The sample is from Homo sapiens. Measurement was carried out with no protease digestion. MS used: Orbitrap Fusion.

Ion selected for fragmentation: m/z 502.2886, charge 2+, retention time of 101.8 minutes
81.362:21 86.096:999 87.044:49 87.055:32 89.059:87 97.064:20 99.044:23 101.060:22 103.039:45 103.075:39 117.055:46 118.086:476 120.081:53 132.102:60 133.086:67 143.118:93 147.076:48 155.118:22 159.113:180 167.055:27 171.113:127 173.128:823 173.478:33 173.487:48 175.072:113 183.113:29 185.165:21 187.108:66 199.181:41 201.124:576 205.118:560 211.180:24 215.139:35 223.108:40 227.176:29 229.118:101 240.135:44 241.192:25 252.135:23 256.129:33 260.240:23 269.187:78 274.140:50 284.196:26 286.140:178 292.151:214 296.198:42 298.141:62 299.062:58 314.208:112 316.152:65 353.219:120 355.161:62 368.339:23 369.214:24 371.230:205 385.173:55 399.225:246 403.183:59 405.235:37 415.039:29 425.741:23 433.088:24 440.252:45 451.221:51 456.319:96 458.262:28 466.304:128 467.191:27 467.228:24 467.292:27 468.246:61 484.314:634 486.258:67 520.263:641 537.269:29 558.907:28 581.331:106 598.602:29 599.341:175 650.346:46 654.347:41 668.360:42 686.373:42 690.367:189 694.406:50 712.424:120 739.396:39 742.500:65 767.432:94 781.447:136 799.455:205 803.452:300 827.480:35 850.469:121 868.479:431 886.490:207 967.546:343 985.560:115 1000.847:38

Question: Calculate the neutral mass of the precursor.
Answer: Neutral mass = 2 × (m/z − 1.00728) = 1002.563 Da.

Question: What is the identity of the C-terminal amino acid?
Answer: Valine, symbol V.

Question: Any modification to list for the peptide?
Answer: No, nothing to report.

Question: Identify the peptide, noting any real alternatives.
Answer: SLIGLDLSSV
Posterior probability: 99%

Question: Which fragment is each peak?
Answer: 118.09 y1; 205.12 y2; 292.15 y3; 405.24 y4; 520.26 y5; 690.37 y7; 803.45 y8; 201.12 b2; 314.21 b3; 371.23 b4; 484.31 b5; 599.34 b6; 712.42 b7; 799.46 b8; 886.49 b9; 187.11 y2-H2O; 274.14 y3-H2O; 183.11 b2-H2O; 296.20 b3-H2O; 353.22 b4-H2O; 466.30 b5-H2O; 581.33 b6-H2O; 781.45 b8-H2O; 868.48 b9-H2O; 173.13 a2; 456.32 a5; 143.12 int. IG-CO; 147.08 int. SS-CO; 171.11 int. IG; 175.07 int. SS; 199.18 int. LI-CO; 227.18 int. LI; 229.12 int. LD; 284.20 int. LIG; 286.14 int. GLD; 298.14 int. DLS-H2O; 316.15 int. DLS; 399.23 int. IGLD; 403.18 int. DLSS; 86.10 L/I immonium